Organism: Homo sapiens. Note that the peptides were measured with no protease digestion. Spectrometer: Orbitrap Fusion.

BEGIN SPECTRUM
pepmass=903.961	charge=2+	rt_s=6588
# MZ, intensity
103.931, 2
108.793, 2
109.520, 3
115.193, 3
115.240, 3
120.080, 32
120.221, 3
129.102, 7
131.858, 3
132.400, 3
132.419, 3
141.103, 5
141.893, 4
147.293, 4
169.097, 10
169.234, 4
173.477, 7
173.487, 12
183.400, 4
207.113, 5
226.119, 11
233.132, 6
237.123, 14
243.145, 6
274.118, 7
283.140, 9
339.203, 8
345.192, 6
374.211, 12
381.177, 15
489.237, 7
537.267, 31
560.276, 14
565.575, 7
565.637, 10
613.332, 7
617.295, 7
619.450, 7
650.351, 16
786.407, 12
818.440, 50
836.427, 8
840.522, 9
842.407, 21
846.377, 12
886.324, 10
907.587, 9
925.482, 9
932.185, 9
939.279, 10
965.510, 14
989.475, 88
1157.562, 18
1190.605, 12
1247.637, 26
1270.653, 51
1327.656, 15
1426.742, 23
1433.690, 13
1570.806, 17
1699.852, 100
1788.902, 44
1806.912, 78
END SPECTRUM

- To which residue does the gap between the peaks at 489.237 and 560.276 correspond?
  Here the gap is 71.039, a match for alanine (A) with its residue mass of 71.037.

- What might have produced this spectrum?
  M[Oxidation]LLDAGPQFPAIGVGSFA
P(correct): 99%

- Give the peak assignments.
  b17-H2O	1699.852
b9	989.475
p	1806.912
b12	1270.653
y9	818.440
imm F	120.080
y6	537.267
y13	1247.637
b14	1426.742
b8	842.407
b11	1157.562
b16	1570.806
y7	650.351
y4	381.177
b13	1327.656
y2	237.123
y10	965.510
b5	560.276
y15	1433.690
b3	374.211
int PQ	226.119
int PA	169.097
b9-CH4SO	925.482
int GPQ	283.140
int PAIG	339.203
b4	489.237
b6	617.295
a2	233.132
int PA-CO	141.103